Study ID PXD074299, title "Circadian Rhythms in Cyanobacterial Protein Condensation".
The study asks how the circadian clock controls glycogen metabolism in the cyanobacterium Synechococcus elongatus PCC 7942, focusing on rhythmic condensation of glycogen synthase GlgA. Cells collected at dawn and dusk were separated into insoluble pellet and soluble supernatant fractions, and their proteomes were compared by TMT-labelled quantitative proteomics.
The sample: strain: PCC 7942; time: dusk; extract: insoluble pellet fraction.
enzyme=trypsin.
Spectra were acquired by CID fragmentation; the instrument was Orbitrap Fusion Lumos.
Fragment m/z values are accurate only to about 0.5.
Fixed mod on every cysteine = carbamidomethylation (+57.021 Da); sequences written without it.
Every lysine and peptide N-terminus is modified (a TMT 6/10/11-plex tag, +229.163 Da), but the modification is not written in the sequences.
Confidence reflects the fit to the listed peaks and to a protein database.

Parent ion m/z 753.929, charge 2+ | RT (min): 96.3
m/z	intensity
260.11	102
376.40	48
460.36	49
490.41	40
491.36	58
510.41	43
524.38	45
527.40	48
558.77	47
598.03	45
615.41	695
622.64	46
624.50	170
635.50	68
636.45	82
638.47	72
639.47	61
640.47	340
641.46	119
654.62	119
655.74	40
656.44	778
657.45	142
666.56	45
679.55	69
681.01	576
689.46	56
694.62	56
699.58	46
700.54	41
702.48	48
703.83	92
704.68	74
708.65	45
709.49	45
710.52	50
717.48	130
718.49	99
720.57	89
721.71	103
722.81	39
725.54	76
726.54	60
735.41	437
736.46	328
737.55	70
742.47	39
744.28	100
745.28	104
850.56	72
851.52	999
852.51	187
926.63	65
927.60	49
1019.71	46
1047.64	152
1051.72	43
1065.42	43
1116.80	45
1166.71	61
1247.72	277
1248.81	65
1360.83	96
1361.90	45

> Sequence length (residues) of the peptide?
It has 11 residues.

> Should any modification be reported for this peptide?
No, none.

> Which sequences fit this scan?
NFFNVPVSILQ
Confidence: very strong

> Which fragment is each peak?
260.11: y2 | 460.36: y4 | 491.36: b2 | 656.44: y6 | 657.45: y6 isotope | 735.41: b4-NH3 | 745.28: p-H2O++ | 851.52: b5 | 1019.71: a7 | 1047.64: b7 | 1247.72: b9 | 1248.81: b9 isotope | 1360.83: b10 | 1361.90: b10 isotope

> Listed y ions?
y2, y4 and y6.

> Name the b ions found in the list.
b2, b5, b7, b9 and b10.

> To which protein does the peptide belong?
Bicarbonate-binding protein CmpA (cmpA, P39660), residues 315 to 325 (shared; other genes: 1).